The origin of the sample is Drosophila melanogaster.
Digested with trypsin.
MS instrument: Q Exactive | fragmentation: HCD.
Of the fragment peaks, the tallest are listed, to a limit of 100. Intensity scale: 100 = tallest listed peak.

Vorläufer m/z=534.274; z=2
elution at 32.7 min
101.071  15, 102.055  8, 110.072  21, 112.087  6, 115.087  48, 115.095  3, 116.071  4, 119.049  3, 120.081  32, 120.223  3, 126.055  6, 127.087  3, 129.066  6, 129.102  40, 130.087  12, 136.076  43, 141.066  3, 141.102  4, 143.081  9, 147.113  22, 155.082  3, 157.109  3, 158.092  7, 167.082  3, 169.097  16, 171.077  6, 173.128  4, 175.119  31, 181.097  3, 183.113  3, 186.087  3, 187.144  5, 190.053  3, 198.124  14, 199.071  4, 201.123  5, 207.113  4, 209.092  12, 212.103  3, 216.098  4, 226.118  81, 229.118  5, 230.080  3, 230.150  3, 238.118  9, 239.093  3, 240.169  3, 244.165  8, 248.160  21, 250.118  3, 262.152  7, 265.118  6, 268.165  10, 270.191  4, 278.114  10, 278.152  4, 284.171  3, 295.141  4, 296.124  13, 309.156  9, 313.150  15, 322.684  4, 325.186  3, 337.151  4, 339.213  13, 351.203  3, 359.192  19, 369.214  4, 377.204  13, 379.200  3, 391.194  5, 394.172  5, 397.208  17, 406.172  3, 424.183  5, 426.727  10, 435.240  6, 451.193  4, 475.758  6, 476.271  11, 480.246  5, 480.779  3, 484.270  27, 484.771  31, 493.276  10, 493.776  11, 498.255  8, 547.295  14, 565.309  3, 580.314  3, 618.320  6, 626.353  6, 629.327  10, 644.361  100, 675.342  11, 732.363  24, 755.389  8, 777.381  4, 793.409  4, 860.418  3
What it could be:
#1 [Gln->pyro-Glu]-QSPQPAVETK (confident, 99%)
Formula: C46H74N12O17 | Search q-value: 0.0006 | Protein's organism: Drosophila melanogaster | Observed mass: 1066.533 Da | Order taken from the database: Q1-S2, P5-A6
Peak identities:
  644.36 y6
  129.10 y1-H2O
  147.11 y1
  248.16 y2
  359.19 y3-H2O
  397.21 int. PAVE
  313.15 int. SPQ
  101.07 imm(Q)
  377.20 y3
  296.12 b3
  130.09 y1-NH3
  476.27 y4
  268.17 int. PAV
  426.73 y8-NH3^2
  278.11 b3-H2O
  493.28 int. PQPAV
  755.39 y7-NH3
  498.26 int. PAVET
  102.06 imm(E)
  626.35 y6-H2O
  435.24 y8^2
  171.08 a2
  424.18 b4
  199.07 b2
  322.68 y6^2
  295.14 int. SPQ-H2O
  230.15 y2-H2O
  406.17 b4-H2O